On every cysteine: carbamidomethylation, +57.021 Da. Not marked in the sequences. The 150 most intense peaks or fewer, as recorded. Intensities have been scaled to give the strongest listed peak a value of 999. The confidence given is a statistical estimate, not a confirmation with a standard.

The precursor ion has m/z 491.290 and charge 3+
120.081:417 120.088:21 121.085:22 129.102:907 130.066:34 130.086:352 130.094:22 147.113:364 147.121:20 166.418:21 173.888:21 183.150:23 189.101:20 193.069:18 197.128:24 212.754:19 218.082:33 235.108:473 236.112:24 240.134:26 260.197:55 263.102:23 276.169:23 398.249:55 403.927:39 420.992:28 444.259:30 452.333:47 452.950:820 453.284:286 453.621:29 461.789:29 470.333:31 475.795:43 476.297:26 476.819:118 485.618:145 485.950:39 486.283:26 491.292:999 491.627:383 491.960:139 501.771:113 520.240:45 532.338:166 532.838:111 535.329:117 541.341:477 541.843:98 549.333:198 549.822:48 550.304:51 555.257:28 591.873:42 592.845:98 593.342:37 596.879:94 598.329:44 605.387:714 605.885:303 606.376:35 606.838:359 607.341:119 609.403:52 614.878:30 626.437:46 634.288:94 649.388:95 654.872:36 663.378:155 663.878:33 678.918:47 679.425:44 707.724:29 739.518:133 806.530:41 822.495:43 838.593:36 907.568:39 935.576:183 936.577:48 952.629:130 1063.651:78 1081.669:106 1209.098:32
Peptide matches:
* N[Deamidated]FKENVIRPILK, 99%
PTMs: deamidation on N1
Explained intensity: 85%
Backbone bonds with an ion: 11 of 11
Species: Homo sapiens
Residues the ladder does not order: none
Assignments:
y1 147.113
y2 260.197
y4 470.333
y5 626.437
y6 739.518
y7 838.593
y8 952.629
y8^2+ 476.819
y9 1081.669
y9^2+ 541.341
y10^2+ 605.387
y10^3+ 403.927
y11^2+ 678.918
y11^3+ 452.950
b2 263.102
b4 520.240
b5 634.288
b8^2+ 501.771
b9^2+ 550.304
b10^2+ 606.838
b11^2+ 663.378
y1-H2O 129.102
y1-NH3 130.086
y5-NH3 609.403
y9-H2O 1063.651
y9-H2O^2+ 532.338
y10-NH3^2+ 596.879
b10-NH3^2+ 598.329
b11-NH3^2+ 654.872
a2 235.108
precursor-NH3^3+ 485.618
precursor^3+ 491.292
int. FK 276.169
Imm-F 120.081
Imm-F 13C 121.085
a2 13C 236.112
y11^3+ 13C 453.284
y11^3+ 13C2 453.621
precursor-NH3^3+ 13C 485.950
precursor-NH3^3+ 13C2 486.283
precursor^3+ 13C 491.627
precursor^3+ 13C2 491.960
y9-H2O^2+ 13C 532.838
y9^2+ 13C 541.843
y10^2+ 13C 605.885
b10^2+ 13C 607.341
b11^2+ 13C 663.878
y11^2+ 13C 679.425

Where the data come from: Sample from Homo sapiens. Proteolytic enzyme: trypsin. Fragmented using HCD.